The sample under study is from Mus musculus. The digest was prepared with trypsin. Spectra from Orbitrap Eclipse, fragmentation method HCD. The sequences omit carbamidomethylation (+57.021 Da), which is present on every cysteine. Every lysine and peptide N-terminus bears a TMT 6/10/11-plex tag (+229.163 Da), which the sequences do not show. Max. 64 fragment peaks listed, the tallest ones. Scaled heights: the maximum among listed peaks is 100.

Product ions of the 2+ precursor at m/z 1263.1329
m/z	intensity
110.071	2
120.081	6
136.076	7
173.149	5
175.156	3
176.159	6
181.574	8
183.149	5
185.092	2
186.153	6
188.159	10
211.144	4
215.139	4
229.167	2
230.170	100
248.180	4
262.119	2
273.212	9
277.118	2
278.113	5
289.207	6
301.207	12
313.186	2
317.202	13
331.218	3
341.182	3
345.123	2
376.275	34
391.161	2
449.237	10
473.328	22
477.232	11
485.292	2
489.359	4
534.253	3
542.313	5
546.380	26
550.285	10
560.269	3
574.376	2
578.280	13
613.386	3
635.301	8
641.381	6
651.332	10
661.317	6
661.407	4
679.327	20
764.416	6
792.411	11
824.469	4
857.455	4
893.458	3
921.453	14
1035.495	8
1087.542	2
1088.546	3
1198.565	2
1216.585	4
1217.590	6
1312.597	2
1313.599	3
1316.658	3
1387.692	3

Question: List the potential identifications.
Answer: SCTTLENYNFELYDGLK (prob. 99%)

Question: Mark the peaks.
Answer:
imm(F) 120.081
imm(Y) 136.076
int. TL 215.139
cleaved tag 230.170
int. NF 262.119
int. FE 277.118
int. NY 278.113
a1 289.207
b1 317.202
y1 376.275
int. NFE 391.161
a2 449.237
b2 477.232
y2 489.359
y3 546.380
a3 550.285
b3-H2O 560.269
b3 578.280
a4 651.332
b4-H2O 661.317
y4 661.407
b4 679.327
a5 764.416
b5 792.411
y5 824.469
a6 893.458
b6 921.453
b7 1035.495
b8 1198.565
b9 1312.597
b9 iso1 1313.599
Apparently also in the isolation window: APSGVSETEEVALQPLLTPK, 2+, precursor 1262.72. Ions: y2 473.328, b3 485.292, b4 542.313, y3 574.376, b5 641.381, b7 857.455, b9 1087.542, b10 1216.585